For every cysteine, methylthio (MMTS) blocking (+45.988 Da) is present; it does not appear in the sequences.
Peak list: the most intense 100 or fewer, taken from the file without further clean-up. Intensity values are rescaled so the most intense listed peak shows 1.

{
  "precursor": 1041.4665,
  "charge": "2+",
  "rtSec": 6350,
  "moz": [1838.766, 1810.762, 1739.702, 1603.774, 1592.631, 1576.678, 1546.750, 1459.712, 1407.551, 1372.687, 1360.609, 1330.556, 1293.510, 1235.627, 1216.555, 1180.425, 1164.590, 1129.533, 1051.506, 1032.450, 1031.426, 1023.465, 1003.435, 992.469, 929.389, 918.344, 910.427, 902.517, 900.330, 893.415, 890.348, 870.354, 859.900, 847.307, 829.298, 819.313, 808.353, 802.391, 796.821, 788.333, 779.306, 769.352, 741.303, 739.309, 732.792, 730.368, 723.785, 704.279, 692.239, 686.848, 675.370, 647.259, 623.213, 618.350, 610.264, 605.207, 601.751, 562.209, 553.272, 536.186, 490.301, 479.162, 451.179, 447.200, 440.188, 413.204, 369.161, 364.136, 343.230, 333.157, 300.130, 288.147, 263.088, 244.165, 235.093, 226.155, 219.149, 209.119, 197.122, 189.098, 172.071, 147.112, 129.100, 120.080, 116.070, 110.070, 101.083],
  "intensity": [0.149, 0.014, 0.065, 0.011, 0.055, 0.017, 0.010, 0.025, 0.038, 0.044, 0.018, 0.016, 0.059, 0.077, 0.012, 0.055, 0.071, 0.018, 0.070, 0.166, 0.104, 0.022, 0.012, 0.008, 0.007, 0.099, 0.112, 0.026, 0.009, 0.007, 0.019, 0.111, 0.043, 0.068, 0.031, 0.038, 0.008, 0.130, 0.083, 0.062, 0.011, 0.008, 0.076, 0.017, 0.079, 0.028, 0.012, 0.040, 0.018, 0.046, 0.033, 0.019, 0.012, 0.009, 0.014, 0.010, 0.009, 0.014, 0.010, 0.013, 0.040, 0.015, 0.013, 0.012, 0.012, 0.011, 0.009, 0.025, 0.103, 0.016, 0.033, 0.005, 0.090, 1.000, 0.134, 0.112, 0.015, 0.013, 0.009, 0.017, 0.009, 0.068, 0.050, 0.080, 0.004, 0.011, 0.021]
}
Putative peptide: CITDGSSHALCLNGQFVPK - 99%
Precursor mass error: -0.9 ppm
Matched intensity: 83%
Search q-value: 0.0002
From protein: Sushi domain-containing protein (HPBE_LOCUS13571, A0A183FY74)
Residues: 55-73
Cleavage: one end was not made by the enzyme
What each peak is: 110.07 is imm H | 120.08 is imm F | 147.11 is y1 | 172.07 is int. NG | 226.16 is y2-18 | 235.09 is a2 | 244.17 is y2 | 263.09 is b2 | 300.13 is int. NGQ | 333.16 is int. GQF | 343.23 is y3 | 364.14 is b3 | 447.20 is int. NGQF | 479.16 is b4 | 490.30 is y4 | 536.19 is b5 | 605.21 is b6-18 | 623.21 is b6 | 647.26 is b12(2+) | 686.85 is y12(2+) | 692.24 is b7-18 | 704.28 is b13(2+) | 723.79 is b14-18(2+) | 730.37 is y13(2+) | 732.79 is b14(2+) | 796.82 is b15(2+) | 802.39 is y15(2+) | 819.31 is a8 | 829.30 is b8-18 | 847.31 is b8 | 859.90 is y16(2+) | 870.35 is b16(2+) | 890.35 is a9 | 900.33 is b9-18 | 902.52 is y8 | 910.43 is y17(2+) | 918.34 is b9 | 1003.44 is a10 | 1031.43 is b10 | 1051.51 is y9 | 1164.59 is y10 | 1180.43 is b11 | 1235.63 is y11 | 1293.51 is b12 | 1372.69 is y12 | 1407.55 is b13 | 1459.71 is y13 | 1546.75 is y14 | 1592.63 is b15 | 1603.77 is y15 | 1739.70 is b16 | 1810.76 is a17 | 1838.77 is b17

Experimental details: Organism of origin: Heligmosomoides polygyrus bakeri. Conditions of this sample: material: excretory-secretory products; time: L4 stage (6 days post infection). Protease for the digest: trypsin. Note that the instrument was LTQ Orbitrap Elite.